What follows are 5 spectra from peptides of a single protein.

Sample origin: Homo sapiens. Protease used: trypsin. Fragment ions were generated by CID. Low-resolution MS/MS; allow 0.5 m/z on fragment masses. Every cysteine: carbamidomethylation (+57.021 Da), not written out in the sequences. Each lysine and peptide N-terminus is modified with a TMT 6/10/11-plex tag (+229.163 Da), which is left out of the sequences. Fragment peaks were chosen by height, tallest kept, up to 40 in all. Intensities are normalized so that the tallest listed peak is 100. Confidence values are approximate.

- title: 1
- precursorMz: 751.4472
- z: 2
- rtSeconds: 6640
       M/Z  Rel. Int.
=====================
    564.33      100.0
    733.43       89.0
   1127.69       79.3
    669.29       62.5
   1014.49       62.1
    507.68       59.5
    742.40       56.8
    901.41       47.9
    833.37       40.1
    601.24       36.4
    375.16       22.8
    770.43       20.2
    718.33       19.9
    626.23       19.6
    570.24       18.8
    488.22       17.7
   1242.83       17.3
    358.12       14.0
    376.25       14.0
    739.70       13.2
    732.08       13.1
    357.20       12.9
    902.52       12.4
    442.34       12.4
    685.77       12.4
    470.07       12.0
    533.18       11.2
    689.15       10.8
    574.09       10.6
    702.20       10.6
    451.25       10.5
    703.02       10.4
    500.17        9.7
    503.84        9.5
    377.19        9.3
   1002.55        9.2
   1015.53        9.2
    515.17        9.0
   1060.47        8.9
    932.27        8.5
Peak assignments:
- 375.16: y3
- 488.22: y4
- 601.24: y5
- 833.37: y7
- 570.24: b3
- 669.29: b4
- 770.43: b5
- 901.41: b6
- 1014.49: b7
- 1127.69: b8
- 358.12: y3-NH3
- 742.40: precursor-H2O(2+)
- 902.52: b6 M+1
- 1015.53: b7 M+1
Sequences that fit:
#1 NLLVTMLIDQL, 0.99

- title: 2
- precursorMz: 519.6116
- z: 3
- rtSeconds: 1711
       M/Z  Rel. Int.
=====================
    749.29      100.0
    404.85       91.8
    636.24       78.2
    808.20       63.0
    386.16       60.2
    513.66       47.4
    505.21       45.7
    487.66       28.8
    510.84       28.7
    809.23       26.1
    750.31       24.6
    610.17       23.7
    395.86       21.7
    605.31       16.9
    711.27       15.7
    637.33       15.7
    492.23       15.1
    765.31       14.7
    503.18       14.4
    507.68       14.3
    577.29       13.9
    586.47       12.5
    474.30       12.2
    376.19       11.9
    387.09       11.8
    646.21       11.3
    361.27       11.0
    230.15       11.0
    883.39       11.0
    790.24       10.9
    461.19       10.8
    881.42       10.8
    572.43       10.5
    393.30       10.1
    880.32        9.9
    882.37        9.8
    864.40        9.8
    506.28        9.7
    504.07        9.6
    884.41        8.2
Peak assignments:
- 386.16: y3
- 610.17: y5
- 711.27: y6
- 808.20: y7
- 404.85: y7(2+)
- 461.19: y8(2+)
- 505.21: b2
- 636.24: b3
- 749.29: b4
- 474.30: b6(2+)
- 586.47: b8(2+)
- 577.29: b8-H2O(2+)
- 513.66: precursor-H2O(3+)
- 387.09: y3 M+1
- 506.28: b2 M+1
- 637.33: b3 M+1
- 750.31: b4 M+1
- 809.23: y7 M+1
Sequences that fit:
#1 QFMLPTSHPNR, 0.99

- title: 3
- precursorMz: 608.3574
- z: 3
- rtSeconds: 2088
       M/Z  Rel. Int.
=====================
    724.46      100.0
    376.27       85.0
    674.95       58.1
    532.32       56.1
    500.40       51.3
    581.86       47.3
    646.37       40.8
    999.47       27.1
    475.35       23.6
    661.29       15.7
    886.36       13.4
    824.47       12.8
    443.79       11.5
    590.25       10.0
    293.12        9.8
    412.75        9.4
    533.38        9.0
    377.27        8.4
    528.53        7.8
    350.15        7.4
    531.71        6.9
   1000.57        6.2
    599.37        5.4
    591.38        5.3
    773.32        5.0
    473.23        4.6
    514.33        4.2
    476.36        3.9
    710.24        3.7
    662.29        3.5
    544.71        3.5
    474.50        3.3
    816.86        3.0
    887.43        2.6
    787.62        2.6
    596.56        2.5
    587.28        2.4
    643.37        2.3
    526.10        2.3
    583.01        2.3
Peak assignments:
- 376.27: y1
- 475.35: y2
- 532.32: y3
- 661.29: y4
- 824.47: y5
- 412.75: y5(2+)
- 526.10: y7(2+)
- 590.25: y8(2+)
- 773.32: b5
- 886.36: b6
- 443.79: b6(2+)
- 999.47: b7
- 500.40: b7(2+)
- 581.86: b8(2+)
- 646.37: b9(2+)
- 674.95: b10(2+)
- 724.46: b11(2+)
- 514.33: y3-H2O
- 643.37: y4-H2O
- 377.27: y1 M+1
- 476.36: y2 M+1
- 533.38: y3 M+1
- 662.29: y4 M+1
- 887.43: b6 M+1
- 1000.57: b7 M+1
Sequences that fit:
#1 TVDVELIYEGVK, 0.99

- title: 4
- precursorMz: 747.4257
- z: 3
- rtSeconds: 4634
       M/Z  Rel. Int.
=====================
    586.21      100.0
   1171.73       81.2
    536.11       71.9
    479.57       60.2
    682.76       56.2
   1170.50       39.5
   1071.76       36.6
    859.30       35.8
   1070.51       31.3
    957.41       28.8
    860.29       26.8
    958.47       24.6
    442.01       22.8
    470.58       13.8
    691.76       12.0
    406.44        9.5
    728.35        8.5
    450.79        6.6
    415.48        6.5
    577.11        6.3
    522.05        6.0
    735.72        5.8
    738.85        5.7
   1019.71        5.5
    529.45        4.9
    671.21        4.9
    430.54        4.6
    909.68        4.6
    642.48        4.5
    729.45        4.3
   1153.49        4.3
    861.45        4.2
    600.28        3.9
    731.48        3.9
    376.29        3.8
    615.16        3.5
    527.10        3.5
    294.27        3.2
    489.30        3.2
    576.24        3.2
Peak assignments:
- 489.30: y5
- 576.24: y6
- 859.30: y8
- 1170.50: y11
- 586.21: y11(2+)
- 642.48: y12(2+)
- 600.28: b4
- 728.35: b5
- 957.41: b8
- 1070.51: b9
- 691.76: b12(2+)
- 1153.49: y11-NH3
- 729.45: b5 M+1
Sequences that fit:
#1 SIVAQTAGIPTLPWSGSGLR, 0.99

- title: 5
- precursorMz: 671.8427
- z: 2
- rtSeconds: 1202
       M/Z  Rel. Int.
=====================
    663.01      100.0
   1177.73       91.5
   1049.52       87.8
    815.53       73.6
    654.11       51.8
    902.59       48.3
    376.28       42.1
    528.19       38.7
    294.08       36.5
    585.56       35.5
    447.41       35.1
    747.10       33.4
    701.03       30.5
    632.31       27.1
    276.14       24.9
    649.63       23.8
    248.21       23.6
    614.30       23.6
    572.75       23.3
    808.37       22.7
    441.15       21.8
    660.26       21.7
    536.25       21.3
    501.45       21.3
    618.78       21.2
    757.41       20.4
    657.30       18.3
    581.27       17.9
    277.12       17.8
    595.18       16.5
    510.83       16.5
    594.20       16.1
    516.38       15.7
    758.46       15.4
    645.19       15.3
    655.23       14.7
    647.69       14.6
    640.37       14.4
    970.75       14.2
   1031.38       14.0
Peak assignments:
- 294.08: y2
- 441.15: y3
- 528.19: y4
- 657.30: y5
- 585.56: b3
- 815.53: b5
- 902.59: b6
- 1049.52: b7
- 1177.73: b8
- 276.14: y2-H2O
- 663.01: precursor-H2O(2+)
Sequences that fit:
#1 LLETESFQM[Oxidation], 0.99

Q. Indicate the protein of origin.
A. Acetyl-CoA carboxylase 1 (ACACA, Q13085).